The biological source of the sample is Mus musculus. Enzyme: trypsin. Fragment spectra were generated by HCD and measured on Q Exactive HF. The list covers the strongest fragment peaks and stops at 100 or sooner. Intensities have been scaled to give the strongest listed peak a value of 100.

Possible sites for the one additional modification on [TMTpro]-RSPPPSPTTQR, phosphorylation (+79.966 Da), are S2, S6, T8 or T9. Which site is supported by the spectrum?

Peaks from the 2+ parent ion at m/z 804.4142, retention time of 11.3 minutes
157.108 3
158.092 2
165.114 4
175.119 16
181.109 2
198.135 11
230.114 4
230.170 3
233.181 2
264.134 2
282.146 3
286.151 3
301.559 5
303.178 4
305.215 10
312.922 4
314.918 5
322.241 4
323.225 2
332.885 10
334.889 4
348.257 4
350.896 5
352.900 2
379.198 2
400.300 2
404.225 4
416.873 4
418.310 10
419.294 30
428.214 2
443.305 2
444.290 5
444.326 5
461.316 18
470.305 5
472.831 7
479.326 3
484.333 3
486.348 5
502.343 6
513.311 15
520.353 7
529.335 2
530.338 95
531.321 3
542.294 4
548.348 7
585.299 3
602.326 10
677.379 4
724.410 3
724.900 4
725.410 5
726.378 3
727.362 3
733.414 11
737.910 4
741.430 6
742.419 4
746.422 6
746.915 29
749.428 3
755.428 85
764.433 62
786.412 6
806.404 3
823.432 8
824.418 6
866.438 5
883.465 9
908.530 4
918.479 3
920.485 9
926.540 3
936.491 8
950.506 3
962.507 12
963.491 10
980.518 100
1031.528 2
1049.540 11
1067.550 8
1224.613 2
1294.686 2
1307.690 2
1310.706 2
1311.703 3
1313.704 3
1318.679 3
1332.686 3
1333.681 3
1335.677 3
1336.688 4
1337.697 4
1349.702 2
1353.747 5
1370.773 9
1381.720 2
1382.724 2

[TMTpro]-RS[Phospho]PPPSPTTQR, modified at S2. Fits S2, not S6: y7+ at 786.412, y8+ at 883.465 and y9+ at 980.518. The ions y5+ at 602.326, y8+ at 883.465 and y9+ at 980.518 fit S2 and not T8. The ions y5+ at 602.326, y8+ at 883.465 and y9+ at 980.518 fit S2 and not T9.

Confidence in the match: confident, 99%
Fragment ions:
| m/z | ion |
|---|---|
| 980.518 | y9+ |
| 530.338 | b2-H3PO4+ |
| 755.428 | p-H3PO4++ |
| 461.316 | b1+ |
| 175.119 | y1+ |
| 962.507 | y9-H2O+ |
| 1049.540 | y10-H3PO4+ |
| 602.326 | y5+ |
| 963.491 | y9-NH3+ |
| 305.215 | cleaved tag |
| 883.465 | y8+ |
| 786.412 | y7+ |
| 866.438 | y8-NH3+ |
| 908.530 | b6-H3PO4+ |
| 230.114 | internal TQ |
| 404.225 | y3+ |
| 303.178 | y2+ |
| 282.146 | internal PPS |
| 585.299 | y5-NH3+ |
| 286.151 | y2-NH3+ |
| 157.108 | y1-H2O+ |
| 379.198 | internal PPPS |
| 264.134 | internal PPS-H2O |
| 428.214 | internal PTTQ |
| 158.092 | y1-NH3+ |